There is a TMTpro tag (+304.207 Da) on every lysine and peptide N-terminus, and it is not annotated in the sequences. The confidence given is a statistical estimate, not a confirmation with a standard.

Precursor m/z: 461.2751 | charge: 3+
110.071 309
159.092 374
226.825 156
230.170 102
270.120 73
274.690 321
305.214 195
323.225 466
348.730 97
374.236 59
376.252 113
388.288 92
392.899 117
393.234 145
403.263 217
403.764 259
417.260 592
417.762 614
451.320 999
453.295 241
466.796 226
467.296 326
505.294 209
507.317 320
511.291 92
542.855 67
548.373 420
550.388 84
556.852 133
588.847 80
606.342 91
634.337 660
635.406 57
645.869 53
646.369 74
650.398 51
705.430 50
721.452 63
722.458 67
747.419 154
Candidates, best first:
#1 AEELSPK [0.98]
Molecular formula: C49[13C]14H106N10[15N]4O19
Theoretical neutral mass: 1380.8110 Da
Precursor error: -5.4 ppm
Share of listed intensity explained: 37%
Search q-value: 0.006
Protein's organism: Bdellovibrio bacteriovorus
Precursor neutral mass: 1380.803 Da
Annotated peaks: y1+ at 451.320, y2+ at 548.373, y2++ at 274.690, y3+ at 635.406, b1+ at 376.252, b2+ at 505.294, b3+ at 634.337, b4+ at 747.419, a3+ at 606.342, cleaved tag at 305.214

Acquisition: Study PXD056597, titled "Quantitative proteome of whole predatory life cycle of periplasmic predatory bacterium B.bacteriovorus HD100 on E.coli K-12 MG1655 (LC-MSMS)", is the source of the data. Sample origin: Bdellovibrio bacteriovorus HD100. Sample conditions: strain: HD100 and K-12 MG1655; material: cell pellet; genotype: wild type; medium: Ca/HEPES buffer. Protease used: trypsin. Spectrometer: Orbitrap Fusion Lumos.